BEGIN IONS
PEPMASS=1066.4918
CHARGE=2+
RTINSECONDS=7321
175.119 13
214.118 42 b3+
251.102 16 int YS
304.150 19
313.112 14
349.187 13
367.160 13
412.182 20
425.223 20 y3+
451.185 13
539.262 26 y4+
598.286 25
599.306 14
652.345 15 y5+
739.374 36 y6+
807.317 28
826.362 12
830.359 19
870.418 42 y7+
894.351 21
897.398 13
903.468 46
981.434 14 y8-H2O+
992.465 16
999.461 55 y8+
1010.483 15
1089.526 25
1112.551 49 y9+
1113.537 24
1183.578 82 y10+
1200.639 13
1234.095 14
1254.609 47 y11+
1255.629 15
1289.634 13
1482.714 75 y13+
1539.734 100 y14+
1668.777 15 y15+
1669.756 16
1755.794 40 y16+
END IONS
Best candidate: GGVYSEGPMAALEMSLNFMK
Probability: 0.99
Mods: none
Chemical formula: C93H146N22O29S3
Calculated mass: 2130.9788 Da
Precursor mass error: -4.6 ppm
Explained intensity: 61%
Cleavages seen: 14 of 19
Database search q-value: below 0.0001
Protein's organism: Bacillus atrophaeus
Neutral mass: 2130.969 Da
Residues the ladder does not order: G1-V3, P8-M9, F18-K20

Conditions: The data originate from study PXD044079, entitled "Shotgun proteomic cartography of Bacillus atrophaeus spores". organism=Bacillus atrophaeus ATCC 9372. Sample details: strain: ATCC 9372; material: spores; extract: SDS-PAGE single band, trypsin digest. The digestion used trypsin. Source instrument: Q Exactive HF.